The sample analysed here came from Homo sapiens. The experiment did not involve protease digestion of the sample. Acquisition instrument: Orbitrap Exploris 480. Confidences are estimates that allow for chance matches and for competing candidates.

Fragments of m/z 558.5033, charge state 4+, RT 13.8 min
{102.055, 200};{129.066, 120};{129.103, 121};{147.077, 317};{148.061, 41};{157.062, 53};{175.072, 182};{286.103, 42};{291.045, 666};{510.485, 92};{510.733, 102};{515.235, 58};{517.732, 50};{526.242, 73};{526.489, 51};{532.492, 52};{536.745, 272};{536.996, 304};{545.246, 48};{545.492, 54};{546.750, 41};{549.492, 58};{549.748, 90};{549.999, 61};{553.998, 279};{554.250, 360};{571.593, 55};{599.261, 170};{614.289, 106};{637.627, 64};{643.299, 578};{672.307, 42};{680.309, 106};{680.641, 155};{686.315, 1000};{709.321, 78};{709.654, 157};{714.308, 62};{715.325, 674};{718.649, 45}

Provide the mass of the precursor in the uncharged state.
2229.984 Da, where the mass equals 4 times (m/z − 1.00728).

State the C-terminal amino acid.
That is glutamate (E).

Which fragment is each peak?
148.061: y1 +E, 714.308: y11++, 571.593: y13+++ +RE, 614.289: y14+++ +K, 643.299: y15+++ +S, 686.315: y16+++ +E, 715.325: y17+++ +S, 536.745: y17++++, 175.072: b2 +SS, 157.062: b2-H2O, 286.103: b3-H2O, 147.077: a2, 553.998: precursor-H2O++++, 554.250: precursor-NH3++++, 102.055: imm E, 536.996: y17++++ isotope

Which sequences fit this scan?
SSESKRETEYGPC(cam)RREME (prob. 0.99)